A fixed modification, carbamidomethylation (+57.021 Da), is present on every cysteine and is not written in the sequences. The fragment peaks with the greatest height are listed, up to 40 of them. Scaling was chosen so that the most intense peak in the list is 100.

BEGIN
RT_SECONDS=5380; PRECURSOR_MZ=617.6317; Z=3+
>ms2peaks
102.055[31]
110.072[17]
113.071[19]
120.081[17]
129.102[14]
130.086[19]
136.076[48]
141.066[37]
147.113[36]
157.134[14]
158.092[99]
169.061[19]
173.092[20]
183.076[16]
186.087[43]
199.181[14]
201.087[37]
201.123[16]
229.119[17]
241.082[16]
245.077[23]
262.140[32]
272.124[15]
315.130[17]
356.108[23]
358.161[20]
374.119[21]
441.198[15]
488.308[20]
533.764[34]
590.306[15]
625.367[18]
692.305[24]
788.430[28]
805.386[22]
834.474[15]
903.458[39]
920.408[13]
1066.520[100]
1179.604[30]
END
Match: NAEEN(+0.98)LIYDYHLIDK (confidence 0.99)
Modifications: deamidation on N5; Chemical formula: C83H123N19O29; Theoretical neutral mass: 1849.8734 Da; Precursor error: -0.1 ppm; Source protein: Transcobalamin-1 (TCN1, P20061); Observed mass: 1849.873 Da; Residues the ladder does not order: N1-A2, E4-L6
Labelled peaks: 147.113 [y1], 262.140 [y2], 488.308 [y4], 625.367 [y5], 788.430 [y6], 903.458 [y7], 1066.520 [y8], 533.764 [y8++], 1179.604 [y9], 590.306 [y9++], 186.087 [b2], 315.130 [b3], 129.102 [y1-H2O], 130.086 [y1-NH3], 169.061 [b2-NH3], 158.092 [a2], 173.092 [int AE-CO], 183.076 [int AE-H2O], 201.087 [int AE], 201.123 [int N(+0.98)L-CO], 229.119 [int N(+0.98)L], 245.077 [int EN(+0.98)], 356.108 [int EEN(+0.98)-H2O], 358.161 [int EN(+0.98)L], 374.119 [int EEN(+0.98)], 102.055 [E immonium], 110.072 [H immonium], 136.076 [Y immonium]

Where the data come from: The sample was prepared from Homo sapiens. Experimental condition: material: saliva; clinical group: healthy; fraction: 6. Digestion of the proteins employed trypsin. Peptide fragmentation: HCD.